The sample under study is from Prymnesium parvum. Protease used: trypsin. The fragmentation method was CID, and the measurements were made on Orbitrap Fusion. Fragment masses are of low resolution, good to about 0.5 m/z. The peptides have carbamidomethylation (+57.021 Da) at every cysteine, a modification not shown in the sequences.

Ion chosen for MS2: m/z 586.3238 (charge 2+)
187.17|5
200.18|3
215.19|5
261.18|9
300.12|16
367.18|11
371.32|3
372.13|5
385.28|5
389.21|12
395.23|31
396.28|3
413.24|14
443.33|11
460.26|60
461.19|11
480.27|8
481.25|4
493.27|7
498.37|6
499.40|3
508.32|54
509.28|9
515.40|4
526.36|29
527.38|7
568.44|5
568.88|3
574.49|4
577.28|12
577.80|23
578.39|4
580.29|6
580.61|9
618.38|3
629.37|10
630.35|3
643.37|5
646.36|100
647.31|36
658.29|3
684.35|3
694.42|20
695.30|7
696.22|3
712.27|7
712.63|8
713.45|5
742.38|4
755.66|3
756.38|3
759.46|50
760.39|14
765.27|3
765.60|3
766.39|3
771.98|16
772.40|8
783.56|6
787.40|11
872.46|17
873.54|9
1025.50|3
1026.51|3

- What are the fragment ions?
  187.17	b2+
261.18	y2+
300.12	b3+
372.13	y3-NH3+
385.28	a4+
389.21	y3+
395.23	b4-H2O+
396.28	b4-H2O+ 13C
413.24	b4+
443.33	y4-NH3+
460.26	y4+
461.19	y4+ 13C
493.27	y8++
498.37	a5+
508.32	b5-H2O+
509.28	b5-H2O+ 13C
526.36	b5+
527.38	b5+ 13C
577.28	precursor-H2O++
629.37	y5-NH3+
630.35	y5-NH3+ 13C
646.36	y5+
647.31	y5+ 13C
694.42	b6-H2O+
695.30	b6-H2O+ 13C
712.27	b6+
742.38	y6-NH3+
759.46	y6+
760.39	y6+ 13C
783.56	b7+
872.46	y7+
873.54	y7+ 13C
1025.50	b9+

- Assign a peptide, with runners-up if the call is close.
  EGLLLWAQNK
Reliability: near certain
Next best: none

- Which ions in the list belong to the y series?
  y2, y3, y4, y5, y6, y7 and y8.

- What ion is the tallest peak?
  The m/z 646.36 peak is y5+, meaning the last 5 residues (WAQNK), charge 1+.

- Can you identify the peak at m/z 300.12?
  The peak at m/z 300.12 is the ion b3+, which here means the first 3 residues (EGL), charge 1+.